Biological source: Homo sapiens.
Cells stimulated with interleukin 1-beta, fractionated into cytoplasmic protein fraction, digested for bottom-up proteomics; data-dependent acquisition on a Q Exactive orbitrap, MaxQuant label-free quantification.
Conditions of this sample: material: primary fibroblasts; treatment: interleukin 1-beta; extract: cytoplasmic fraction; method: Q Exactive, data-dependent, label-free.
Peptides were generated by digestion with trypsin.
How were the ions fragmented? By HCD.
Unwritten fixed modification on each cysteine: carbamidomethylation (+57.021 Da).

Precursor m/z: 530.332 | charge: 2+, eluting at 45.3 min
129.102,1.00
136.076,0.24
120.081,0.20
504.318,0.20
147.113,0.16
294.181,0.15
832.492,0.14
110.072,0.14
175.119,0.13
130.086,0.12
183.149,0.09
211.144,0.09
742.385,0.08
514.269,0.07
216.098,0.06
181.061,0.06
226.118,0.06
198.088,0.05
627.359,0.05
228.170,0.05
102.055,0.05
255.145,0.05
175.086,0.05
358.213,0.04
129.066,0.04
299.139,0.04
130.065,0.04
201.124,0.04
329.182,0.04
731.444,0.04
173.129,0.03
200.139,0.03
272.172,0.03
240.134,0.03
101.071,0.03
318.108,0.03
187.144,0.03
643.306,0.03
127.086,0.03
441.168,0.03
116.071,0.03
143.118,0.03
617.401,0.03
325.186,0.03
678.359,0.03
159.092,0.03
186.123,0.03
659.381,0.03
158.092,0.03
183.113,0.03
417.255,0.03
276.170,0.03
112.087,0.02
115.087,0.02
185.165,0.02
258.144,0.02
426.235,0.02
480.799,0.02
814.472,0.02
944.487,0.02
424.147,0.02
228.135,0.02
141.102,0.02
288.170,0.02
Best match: VKTNLPIFK [99%]
Mods: none
Matched intensity: 52%
From protein: Sorting nexin-3 (SNX3, O60493)
Species: Homo sapiens
Order not shown by the fragments: P6-I7
Annotated peaks:
129.102,1.00 <y1-H2O>
136.076,0.24 <?>
120.081,0.20 <immonium F>
504.318,0.20 <y4>
147.113,0.16 <y1>
294.181,0.15 <y2>
832.492,0.14 <y7>
110.072,0.14 <?>
175.119,0.13 <?>
130.086,0.12 <y1-NH3>
183.149,0.09 <?>
211.144,0.09 <b2-NH3>
742.385,0.08 <?>
514.269,0.07 <?>
216.098,0.06 <?>
181.061,0.06 <?>
226.118,0.06 <?>
198.088,0.05 <?>
627.359,0.05 <?>
228.170,0.05 <b2>
102.055,0.05 <?>
255.145,0.05 <?>
175.086,0.05 <?>
358.213,0.04 <int PIF>
129.066,0.04 <?>
299.139,0.04 <?>
130.065,0.04 <?>
201.124,0.04 <?>
329.182,0.04 <int TNL>
731.444,0.04 <y6>
173.129,0.03 <?>
200.139,0.03 <?>
272.172,0.03 <?>
240.134,0.03 <?>
101.071,0.03 <?>
318.108,0.03 <?>
187.144,0.03 <?>
643.306,0.03 <?>
127.086,0.03 <?>
441.168,0.03 <?>
116.071,0.03 <?>
143.118,0.03 <?>
617.401,0.03 <y5>
325.186,0.03 <int NLP>
678.359,0.03 <?>
159.092,0.03 <?>
186.123,0.03 <?>
659.381,0.03 <?>
158.092,0.03 <?>
183.113,0.03 <?>
417.255,0.03 <?>
276.170,0.03 <y2-H2O>
112.087,0.02 <?>
115.087,0.02 <?>
185.165,0.02 <?>
258.144,0.02 <?>
426.235,0.02 <b4-NH3>
480.799,0.02 <y8(2+)>
814.472,0.02 <?>
944.487,0.02 <?>
424.147,0.02 <?>
228.135,0.02 <?>
141.102,0.02 <?>
288.170,0.02 <?>